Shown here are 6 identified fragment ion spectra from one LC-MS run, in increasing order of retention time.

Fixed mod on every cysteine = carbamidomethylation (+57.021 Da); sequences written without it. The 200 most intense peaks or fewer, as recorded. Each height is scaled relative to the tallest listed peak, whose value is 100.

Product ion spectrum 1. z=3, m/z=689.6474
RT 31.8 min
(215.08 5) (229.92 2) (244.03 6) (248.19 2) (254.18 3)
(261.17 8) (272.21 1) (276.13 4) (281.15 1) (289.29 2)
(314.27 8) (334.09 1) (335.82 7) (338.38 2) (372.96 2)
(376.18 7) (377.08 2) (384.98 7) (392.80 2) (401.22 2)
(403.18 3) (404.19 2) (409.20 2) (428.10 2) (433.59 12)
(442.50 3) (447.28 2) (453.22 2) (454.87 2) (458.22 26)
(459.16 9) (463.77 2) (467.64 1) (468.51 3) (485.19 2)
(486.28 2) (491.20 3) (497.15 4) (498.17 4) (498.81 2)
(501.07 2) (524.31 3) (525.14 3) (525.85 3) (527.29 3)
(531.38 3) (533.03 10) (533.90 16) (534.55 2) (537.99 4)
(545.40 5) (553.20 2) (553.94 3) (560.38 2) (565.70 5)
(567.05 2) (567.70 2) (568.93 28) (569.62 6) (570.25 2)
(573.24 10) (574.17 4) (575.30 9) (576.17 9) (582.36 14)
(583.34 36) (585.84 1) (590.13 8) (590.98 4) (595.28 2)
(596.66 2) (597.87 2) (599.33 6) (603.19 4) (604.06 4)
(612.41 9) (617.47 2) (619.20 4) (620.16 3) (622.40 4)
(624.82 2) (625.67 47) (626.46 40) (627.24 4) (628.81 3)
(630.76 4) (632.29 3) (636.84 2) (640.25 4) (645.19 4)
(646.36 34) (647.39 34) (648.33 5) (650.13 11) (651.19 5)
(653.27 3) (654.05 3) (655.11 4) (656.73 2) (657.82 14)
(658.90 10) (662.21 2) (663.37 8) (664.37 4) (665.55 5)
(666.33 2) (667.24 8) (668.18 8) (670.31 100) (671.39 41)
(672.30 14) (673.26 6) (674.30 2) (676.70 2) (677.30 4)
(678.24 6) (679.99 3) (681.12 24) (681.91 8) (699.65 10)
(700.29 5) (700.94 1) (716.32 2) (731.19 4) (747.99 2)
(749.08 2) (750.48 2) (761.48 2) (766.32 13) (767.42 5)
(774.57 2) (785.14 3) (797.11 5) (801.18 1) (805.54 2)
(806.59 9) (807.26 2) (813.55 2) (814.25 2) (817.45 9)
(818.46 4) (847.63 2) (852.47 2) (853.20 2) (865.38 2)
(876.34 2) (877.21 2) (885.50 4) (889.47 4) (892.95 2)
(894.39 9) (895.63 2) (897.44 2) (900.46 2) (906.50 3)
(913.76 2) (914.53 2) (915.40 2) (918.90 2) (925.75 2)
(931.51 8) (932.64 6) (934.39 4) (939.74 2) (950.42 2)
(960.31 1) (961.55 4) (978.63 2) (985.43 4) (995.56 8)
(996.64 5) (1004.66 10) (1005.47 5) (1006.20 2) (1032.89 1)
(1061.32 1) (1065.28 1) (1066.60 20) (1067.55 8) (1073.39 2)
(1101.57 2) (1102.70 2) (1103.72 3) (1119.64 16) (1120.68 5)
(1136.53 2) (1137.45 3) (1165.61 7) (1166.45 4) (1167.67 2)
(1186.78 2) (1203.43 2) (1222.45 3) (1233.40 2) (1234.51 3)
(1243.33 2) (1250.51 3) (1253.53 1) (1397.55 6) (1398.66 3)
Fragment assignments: 670.31 [y6]; 625.67 [b11(2+)]; 671.39 [y6 13C]; 568.93 [b10(2+)]; 458.22 [y4]; 433.59 [b7(2+)]; 699.65 [b12(2+)]; 533.03 [b9(2+)]; 573.24 [y5]; 817.45 [y7]; 459.16 [y4 13C]; 931.51 [y8]; 932.64 [y8 13C]; 1397.55 [b12]; 818.46 [y7 13C]; 622.40 [b5]; 574.17 [y5 13C]; 1250.51 [b11]; 1398.66 [b12 13C]; 1136.53 [b10]
Match: TVHHM(ox)QDEAANFPDPADR
Estimated confidence: 98%

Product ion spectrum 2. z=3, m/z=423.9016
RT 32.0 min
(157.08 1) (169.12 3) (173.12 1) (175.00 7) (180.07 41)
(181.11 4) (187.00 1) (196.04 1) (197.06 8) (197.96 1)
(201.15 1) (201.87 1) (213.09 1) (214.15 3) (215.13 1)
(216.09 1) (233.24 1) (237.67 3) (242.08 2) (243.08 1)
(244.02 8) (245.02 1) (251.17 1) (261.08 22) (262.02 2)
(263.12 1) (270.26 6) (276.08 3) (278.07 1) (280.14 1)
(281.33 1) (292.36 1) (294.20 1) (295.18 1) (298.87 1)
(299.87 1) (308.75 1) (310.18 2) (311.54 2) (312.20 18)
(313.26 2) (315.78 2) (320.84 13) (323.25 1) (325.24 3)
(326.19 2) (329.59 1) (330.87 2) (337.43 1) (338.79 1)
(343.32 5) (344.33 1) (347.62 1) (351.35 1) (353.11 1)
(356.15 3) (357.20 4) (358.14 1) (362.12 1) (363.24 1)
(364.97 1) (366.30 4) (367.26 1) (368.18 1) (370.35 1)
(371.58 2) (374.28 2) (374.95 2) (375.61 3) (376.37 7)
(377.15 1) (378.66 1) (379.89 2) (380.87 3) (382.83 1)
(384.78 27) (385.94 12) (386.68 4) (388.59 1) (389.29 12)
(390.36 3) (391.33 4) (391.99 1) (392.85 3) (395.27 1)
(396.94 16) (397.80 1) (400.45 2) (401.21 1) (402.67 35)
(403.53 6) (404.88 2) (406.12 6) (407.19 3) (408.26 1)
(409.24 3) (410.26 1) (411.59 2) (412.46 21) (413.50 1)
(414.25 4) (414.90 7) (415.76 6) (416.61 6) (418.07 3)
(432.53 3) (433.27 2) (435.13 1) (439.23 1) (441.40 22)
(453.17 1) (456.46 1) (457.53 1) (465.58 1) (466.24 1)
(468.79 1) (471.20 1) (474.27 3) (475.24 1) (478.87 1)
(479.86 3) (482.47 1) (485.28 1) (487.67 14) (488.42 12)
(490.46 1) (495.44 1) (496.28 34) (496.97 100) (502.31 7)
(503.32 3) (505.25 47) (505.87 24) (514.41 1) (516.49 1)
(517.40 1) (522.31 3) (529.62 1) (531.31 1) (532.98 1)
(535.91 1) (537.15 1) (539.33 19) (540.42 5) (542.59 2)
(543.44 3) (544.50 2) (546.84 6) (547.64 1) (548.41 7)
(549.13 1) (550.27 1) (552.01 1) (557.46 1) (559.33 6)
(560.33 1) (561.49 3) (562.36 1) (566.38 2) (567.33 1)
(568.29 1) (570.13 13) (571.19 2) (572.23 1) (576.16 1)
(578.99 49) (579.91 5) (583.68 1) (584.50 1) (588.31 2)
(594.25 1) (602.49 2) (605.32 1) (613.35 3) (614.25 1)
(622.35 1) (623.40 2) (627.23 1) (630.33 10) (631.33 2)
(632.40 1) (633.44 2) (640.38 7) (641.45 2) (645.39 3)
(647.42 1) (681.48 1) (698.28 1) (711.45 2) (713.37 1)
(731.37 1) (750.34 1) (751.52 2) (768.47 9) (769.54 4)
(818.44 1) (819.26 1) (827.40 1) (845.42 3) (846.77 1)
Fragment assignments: 578.99 [y10(2+)]; 505.25 [y9(2+)]; 496.28 [y9-H2O(2+)]; 384.78 [y7(2+)]; 261.08 [b2]; 441.40 [y8(2+)]; 539.33 [y4]; 312.20 [y2]; 320.84 [y5(2+)]; 389.29 [b3]; 630.33 [b6]; 768.47 [y7]; 502.31 [b4]; 640.38 [y5]; 559.33 [b5]; 540.42 [y4 13C]; 769.54 [y7 13C]; 390.36 [b3 13C]; 522.31 [y4-NH3]; 503.32 [b4 13C]; 845.42 [b8]; 631.33 [b6 13C]; 641.45 [y5 13C]; 560.33 [b5 13C]
Match: LM(ox)QIGATNLHR
Estimated confidence: 99%

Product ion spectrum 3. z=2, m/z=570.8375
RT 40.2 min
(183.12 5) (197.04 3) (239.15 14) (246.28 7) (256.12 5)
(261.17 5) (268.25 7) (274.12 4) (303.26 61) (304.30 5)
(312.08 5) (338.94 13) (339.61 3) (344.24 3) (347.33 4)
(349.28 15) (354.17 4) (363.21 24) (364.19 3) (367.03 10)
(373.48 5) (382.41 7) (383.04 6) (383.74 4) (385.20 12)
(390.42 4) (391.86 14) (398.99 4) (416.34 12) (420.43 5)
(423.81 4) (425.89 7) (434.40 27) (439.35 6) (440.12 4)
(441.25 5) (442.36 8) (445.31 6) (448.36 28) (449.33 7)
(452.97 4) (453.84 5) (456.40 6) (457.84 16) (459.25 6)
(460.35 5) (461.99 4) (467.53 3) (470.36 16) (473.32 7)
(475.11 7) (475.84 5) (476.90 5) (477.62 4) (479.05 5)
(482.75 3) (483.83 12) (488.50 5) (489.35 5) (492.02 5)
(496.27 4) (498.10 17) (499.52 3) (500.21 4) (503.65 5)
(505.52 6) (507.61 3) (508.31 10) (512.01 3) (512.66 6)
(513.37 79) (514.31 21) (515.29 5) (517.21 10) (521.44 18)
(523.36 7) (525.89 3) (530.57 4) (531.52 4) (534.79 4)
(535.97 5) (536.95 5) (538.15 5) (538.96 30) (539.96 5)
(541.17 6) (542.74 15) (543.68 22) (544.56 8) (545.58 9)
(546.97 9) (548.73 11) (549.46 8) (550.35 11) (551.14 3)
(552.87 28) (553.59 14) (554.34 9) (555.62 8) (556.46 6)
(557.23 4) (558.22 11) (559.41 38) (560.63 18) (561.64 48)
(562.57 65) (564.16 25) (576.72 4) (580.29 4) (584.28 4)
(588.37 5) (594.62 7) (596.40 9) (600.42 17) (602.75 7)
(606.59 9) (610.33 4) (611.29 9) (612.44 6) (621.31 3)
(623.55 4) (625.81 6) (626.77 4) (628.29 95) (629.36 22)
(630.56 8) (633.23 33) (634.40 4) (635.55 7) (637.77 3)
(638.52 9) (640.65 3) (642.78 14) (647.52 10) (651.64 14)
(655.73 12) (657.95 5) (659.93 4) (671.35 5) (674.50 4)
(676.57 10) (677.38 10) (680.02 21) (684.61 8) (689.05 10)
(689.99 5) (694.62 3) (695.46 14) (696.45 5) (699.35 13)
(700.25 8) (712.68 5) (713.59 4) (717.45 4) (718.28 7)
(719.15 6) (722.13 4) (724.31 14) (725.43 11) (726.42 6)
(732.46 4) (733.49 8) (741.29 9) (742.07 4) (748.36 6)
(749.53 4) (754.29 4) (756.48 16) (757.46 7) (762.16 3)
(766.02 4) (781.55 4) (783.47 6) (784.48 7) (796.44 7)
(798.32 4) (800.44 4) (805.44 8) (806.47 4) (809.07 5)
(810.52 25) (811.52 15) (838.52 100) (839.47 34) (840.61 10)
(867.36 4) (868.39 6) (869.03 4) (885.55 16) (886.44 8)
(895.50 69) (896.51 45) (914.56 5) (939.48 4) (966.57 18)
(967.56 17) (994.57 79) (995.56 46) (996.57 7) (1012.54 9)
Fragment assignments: 838.52 [b7]; 628.29 [b5]; 513.37 [y5]; 994.57 [b9]; 895.50 [b8]; 303.26 [y3]; 561.64 [p-H2O(2+)]; 995.56 [b9 13C]; 896.51 [b8 13C]; 839.47 [b7 13C]; 629.36 [b5 13C]; 514.31 [y5 13C]; 521.44 [y9(2+)]; 885.55 [y8]; 756.48 [y7]; 239.15 [b2-NH3]; 699.35 [y6]; 416.34 [y4]; 385.20 [b3]; 611.29 [b5-NH3]; 442.36 [b4]; 886.44 [y8 13C]; 700.25 [y6 13C]; 757.46 [y7 13C]; 246.28 [y2]; 256.12 [b2]; 610.33 [b5-H2O]
Match: VREGWPIGVK
Estimated confidence: 99%

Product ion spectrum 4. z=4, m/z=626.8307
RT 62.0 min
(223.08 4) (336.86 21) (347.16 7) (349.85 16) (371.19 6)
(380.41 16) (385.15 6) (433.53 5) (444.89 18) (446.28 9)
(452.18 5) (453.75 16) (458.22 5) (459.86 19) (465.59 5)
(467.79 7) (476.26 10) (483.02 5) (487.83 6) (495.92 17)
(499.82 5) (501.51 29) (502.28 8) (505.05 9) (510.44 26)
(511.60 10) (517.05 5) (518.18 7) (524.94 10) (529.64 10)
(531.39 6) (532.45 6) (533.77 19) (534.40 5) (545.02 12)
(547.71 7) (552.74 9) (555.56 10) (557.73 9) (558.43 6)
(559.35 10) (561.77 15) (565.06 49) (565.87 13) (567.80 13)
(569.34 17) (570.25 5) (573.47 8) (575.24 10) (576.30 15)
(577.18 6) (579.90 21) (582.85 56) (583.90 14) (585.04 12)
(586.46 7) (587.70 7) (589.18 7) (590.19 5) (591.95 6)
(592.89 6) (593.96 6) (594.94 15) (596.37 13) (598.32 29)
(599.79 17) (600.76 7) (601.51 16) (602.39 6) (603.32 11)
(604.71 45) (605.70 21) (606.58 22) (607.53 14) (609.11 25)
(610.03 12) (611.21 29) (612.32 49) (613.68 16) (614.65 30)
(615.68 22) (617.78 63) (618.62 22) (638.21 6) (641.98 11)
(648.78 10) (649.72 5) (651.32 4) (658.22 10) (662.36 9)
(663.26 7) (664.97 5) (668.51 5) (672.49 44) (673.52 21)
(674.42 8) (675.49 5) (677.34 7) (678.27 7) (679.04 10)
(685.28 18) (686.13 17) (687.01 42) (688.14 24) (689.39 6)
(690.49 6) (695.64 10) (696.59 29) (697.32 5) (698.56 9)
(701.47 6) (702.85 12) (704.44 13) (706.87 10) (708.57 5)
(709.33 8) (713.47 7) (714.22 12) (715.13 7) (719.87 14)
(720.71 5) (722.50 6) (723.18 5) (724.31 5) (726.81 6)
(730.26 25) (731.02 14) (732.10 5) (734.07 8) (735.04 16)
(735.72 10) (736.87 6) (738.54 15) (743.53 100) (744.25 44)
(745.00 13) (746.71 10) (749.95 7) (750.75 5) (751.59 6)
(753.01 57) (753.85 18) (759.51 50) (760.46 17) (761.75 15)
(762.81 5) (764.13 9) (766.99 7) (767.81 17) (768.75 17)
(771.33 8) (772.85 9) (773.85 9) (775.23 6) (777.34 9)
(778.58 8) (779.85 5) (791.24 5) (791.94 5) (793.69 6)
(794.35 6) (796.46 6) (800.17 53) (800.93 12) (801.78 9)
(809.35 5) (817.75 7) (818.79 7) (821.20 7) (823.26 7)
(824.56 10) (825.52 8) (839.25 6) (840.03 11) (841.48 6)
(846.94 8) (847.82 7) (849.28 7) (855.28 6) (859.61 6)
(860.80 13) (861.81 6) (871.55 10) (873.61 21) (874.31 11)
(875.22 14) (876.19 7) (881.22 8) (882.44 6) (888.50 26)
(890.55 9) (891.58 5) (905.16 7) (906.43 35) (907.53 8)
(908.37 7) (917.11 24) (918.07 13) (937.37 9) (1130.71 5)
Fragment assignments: 743.53 [b13(2+)]; 582.85 [b15(3+)]; 800.17 [b14(2+)]; 759.51 [y7]; 672.49 [y6]; 687.01 [b12(2+)]; 906.43 [y8]; 917.11 [b16(2+)]; 673.52 [y6 13C]; 873.61 [b7 or b15(2+)]; 760.46 [y7 13C]; 476.26 [y4]; 907.53 [y8 13C]; 1130.71 [b10]
Match: YLKDHDTSGLEILIM(ox)SPVEATR
Estimated confidence: 99%

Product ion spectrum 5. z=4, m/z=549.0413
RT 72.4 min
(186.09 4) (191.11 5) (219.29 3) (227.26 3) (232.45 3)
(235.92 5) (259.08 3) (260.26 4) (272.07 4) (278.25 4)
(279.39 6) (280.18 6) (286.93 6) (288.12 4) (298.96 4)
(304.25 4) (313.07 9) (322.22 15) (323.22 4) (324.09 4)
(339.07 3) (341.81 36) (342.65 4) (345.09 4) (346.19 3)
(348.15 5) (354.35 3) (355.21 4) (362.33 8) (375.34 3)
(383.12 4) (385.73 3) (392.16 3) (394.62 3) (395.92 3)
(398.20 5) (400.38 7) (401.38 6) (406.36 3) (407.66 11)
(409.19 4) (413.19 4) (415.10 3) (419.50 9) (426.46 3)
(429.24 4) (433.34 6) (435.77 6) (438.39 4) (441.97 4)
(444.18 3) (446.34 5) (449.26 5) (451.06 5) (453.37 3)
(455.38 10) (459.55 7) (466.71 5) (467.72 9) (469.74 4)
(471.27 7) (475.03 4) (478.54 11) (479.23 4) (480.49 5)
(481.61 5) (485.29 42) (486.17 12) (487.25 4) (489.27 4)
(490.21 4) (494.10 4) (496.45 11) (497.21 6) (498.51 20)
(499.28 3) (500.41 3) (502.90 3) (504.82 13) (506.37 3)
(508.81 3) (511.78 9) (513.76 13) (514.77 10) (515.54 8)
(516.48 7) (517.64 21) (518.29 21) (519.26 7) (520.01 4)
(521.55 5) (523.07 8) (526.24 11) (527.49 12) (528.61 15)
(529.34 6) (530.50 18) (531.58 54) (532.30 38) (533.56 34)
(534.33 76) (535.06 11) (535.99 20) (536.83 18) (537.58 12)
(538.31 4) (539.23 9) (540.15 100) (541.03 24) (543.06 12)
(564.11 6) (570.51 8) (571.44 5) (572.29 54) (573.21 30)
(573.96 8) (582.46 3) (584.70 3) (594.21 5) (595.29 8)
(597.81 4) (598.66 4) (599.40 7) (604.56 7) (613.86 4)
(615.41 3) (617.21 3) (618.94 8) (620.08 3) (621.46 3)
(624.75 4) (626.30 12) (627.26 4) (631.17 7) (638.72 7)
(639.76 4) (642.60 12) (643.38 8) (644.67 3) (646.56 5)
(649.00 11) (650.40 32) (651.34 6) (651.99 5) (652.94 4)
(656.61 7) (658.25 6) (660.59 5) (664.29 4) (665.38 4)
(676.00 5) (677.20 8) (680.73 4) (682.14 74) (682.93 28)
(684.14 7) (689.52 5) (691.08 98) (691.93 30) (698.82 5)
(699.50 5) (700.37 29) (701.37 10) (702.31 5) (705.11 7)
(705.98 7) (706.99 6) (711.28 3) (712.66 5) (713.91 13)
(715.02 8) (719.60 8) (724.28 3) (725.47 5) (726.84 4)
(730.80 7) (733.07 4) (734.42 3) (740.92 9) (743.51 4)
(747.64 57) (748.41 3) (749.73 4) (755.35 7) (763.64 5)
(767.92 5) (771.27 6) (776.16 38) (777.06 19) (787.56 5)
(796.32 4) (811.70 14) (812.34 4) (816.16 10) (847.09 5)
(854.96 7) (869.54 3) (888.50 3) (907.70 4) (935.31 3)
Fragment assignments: 691.08 [b12(2+)]; 682.14 [b6 or b12-H2O(2+)]; 747.64 [b13(2+)]; 572.29 [y4]; 485.29 [y3]; 776.16 [b14(2+)]; 341.81 [b6(2+)]; 700.37 [y6]; 517.64 [b9(2+) or b14(3+)]; 322.22 [y2]; 811.70 [b15(2+)]; 504.82 [y13(3+)]; 486.17 [y3 13C]; 626.30 [y5-NH3]; 526.24 [b5]; 701.37 [y6 13C]; 467.72 [b8(2+)]; 627.26 [y5-NH3 13C]
Match: APELDRHDVLSFLGASYFR
Estimated confidence: 99%

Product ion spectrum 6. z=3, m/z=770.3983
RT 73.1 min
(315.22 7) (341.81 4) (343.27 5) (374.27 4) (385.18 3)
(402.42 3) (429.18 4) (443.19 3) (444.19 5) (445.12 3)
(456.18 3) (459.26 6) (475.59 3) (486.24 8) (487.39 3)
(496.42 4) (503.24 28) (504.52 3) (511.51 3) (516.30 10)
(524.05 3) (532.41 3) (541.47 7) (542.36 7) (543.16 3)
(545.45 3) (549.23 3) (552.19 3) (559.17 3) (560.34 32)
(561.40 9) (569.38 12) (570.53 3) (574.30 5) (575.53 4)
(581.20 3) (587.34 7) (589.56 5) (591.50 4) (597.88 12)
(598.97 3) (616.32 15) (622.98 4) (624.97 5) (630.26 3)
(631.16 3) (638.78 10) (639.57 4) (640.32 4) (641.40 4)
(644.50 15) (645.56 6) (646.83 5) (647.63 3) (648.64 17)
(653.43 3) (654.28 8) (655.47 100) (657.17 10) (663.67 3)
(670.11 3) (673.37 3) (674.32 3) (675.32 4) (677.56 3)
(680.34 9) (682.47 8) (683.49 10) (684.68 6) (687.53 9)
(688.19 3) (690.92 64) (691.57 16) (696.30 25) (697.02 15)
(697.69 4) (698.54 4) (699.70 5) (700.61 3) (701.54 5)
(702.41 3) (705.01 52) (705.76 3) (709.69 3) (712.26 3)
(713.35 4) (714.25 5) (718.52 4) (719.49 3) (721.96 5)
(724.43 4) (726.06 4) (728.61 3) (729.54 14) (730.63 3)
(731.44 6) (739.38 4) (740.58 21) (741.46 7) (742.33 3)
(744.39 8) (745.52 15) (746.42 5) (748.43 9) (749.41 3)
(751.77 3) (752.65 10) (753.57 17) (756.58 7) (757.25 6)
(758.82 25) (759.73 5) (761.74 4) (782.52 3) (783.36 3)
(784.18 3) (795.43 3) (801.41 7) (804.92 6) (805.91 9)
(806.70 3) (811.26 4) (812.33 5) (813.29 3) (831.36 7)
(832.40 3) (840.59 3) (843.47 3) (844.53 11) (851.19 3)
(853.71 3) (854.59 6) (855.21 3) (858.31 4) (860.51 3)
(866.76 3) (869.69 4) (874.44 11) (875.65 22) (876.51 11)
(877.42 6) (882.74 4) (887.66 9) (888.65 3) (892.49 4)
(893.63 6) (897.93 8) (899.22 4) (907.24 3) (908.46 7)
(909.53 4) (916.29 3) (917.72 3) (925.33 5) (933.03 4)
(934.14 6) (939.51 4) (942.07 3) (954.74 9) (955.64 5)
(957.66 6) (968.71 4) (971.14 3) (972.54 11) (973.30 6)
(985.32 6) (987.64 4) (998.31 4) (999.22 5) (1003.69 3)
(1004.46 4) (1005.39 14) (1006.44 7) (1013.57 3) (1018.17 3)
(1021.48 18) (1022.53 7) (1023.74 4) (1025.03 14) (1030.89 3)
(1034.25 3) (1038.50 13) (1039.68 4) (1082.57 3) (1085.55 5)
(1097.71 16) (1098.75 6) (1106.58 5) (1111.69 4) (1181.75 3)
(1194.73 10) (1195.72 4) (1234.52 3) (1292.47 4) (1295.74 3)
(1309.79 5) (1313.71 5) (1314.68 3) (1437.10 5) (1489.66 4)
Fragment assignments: 560.34 [b5]; 875.65 [y19(2+)]; 1021.48 [y11]; 745.52 [y9]; 644.50 [y8 or y15-H2O(2+)]; 697.02 [y16(2+)]; 569.38 [y7-H2O]; 874.44 [y10]; 972.54 [y21-H2O(2+)]; 516.30 [y6]; 954.74 [b20(2+)]; 561.40 [b5 13C]; 315.22 [y3]; 1022.53 [y11 13C]; 459.26 [y5]; 746.42 [y9 13C]; 570.53 [y7-H2O 13C]
Match: M(ox)LSIVPLM(ox)SGGGLFETGAGGSAPK
Estimated confidence: 99%

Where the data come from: Label-free quantitative proteomics of the free-living diazotroph Azotobacter chroococcum grown under nitrogen-fixing (diazotrophic) and/or phosphorus-mobilizing conditions. Cells were sampled at matched growth and consumption rates to compare proteome changes between conditions. The dataset was later reanalysed to test how statistical methods affect functional enrichment. Sample conditions: organism: Azotobacter chroococcum; strain: NCIMB 8003; material: cells. Protease used: trypsin. Peptides were fragmented with CID and the spectra were recorded on Orbitrap Fusion. Fragment tolerance: 0.5 m/z.